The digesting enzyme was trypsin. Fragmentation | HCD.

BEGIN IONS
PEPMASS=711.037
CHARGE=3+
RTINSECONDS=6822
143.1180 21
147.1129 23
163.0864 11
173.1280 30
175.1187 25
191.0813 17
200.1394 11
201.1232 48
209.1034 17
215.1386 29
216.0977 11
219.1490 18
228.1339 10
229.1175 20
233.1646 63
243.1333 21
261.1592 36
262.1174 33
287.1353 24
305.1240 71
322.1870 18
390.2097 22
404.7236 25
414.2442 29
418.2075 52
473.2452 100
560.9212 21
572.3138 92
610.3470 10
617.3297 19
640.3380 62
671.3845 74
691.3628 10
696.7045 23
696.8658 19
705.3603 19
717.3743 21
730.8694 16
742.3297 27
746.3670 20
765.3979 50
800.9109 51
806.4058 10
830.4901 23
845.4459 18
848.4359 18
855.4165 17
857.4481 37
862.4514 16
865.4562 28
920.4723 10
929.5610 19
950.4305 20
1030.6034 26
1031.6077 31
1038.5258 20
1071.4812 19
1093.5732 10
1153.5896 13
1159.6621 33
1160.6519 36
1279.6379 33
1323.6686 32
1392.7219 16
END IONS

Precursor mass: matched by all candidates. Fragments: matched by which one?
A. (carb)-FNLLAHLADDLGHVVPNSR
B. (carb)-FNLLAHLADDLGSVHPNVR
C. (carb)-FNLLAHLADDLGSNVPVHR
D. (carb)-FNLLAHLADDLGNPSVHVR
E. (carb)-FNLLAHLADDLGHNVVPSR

Choose A, (carb)-FNLLAHLADDLGHVVPNSR. How many b and y ions does each candidate match? 19 for A, 15 for B, 15 for C, 15 for D and 17 for E.

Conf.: confident
Labelled peaks: 175.1187: y1; 473.2452: y4; 572.3138: y5; 671.3845: y6; 404.7236: y7^2; 865.4562: y8; 1093.5732: y10; 1279.6379: y12; 1392.7219: y13; 696.8658: y13^2; 765.3979: y14^2; 800.9109: y15^2; 857.4481: y16^2; 191.0813: b1; 305.1240: b2; 418.2075: b3; 1038.5258: b9; 1323.6686: b12; 730.8694: b13^2; 848.4359: y8-NH3; 163.0864: a1; 390.2097: a3; 705.3603: p-NH3^3; 200.1394: int NL-CO; 201.1232: int DL-CO; 209.1034: int AH; 228.1339: int NL; 229.1175: int DL; 322.1870: int LAH